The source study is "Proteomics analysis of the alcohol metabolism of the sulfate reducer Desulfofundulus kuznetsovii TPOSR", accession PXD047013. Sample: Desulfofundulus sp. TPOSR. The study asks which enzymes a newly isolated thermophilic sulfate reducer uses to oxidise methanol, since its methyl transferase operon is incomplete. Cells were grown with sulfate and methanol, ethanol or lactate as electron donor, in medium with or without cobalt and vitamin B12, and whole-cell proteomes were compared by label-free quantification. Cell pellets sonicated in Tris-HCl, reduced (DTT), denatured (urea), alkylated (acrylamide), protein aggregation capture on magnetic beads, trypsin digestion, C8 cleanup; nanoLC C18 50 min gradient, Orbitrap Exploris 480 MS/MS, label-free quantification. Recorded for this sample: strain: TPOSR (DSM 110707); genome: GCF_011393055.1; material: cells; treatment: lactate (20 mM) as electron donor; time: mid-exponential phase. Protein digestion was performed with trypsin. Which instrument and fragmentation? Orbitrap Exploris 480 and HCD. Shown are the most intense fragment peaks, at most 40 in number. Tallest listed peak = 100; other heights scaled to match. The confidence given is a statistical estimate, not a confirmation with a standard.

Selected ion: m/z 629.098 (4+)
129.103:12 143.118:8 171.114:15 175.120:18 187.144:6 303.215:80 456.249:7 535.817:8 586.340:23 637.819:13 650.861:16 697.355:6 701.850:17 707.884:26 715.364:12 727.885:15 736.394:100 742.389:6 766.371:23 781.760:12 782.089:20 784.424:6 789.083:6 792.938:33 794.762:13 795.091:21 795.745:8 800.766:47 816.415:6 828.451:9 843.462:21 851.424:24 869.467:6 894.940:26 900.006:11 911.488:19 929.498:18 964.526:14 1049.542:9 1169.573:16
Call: IGTGEKELTLGNETVLFRHDKR
Certainty: secure
Modifications: none
Formula: C109H181N33O35
Calculated mass: 2512.3398 Da
Matched intensity: 72%
Bond coverage: 13 of 21
Source protein: CO-methylating acetyl-CoA synthase corrinoid iron-sulfur protein large subunit (SAMN02745219_00979, A0A1M6DNA6)
Protein positions: 66-87
Neutral mass: 2512.363 Da
Assignments: a2 (143.118), b2 (171.114), y1 (175.120), y2 (303.215), b9-H2O²⁺ (456.249), y8²⁺ (535.817), y9²⁺ (586.340), y10²⁺ (650.861), b7-H2O (697.355), y11²⁺ (707.884), b7 (715.364), y12-NH3²⁺ (727.885), y12²⁺ (736.394), y20³⁺ (781.760), y20³⁺ isotope (782.089), y13-NH3²⁺ (784.424), y13²⁺ (792.938), y21³⁺ (800.766), b8 (828.451), y14²⁺ (843.462), y15²⁺ (900.006), b9-H2O (911.488), b9 (929.498), y16²⁺ (964.526)